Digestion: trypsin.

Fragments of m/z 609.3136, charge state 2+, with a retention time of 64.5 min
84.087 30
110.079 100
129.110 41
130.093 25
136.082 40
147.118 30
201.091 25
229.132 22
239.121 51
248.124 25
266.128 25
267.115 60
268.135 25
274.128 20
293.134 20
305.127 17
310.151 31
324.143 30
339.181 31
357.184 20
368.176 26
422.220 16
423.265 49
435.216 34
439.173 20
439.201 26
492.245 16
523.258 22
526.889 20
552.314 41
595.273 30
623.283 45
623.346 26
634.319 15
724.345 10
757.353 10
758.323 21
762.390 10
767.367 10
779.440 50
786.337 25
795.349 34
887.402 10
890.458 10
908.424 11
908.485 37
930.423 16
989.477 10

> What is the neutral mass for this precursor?
The neutral mass is 1216.613 Da, from (m/z − 1.00728) × 2.

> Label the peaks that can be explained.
{"423.265": "y3", "552.314": "y4", "623.346": "y5", "779.440": "y7", "908.485": "y8", "310.151": "b3", "439.201": "b4", "595.273": "b6", "795.349": "b8", "762.390": "y7-NH3", "890.458": "y8-H2O"}

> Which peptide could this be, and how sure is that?
ATHQ(+0.98)GVAEYLK
Certainty: confident

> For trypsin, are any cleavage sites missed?
No missed cleavages.

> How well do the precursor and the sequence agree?
The deviation from the calculated m/z of 609.3117 is +3.2 ppm.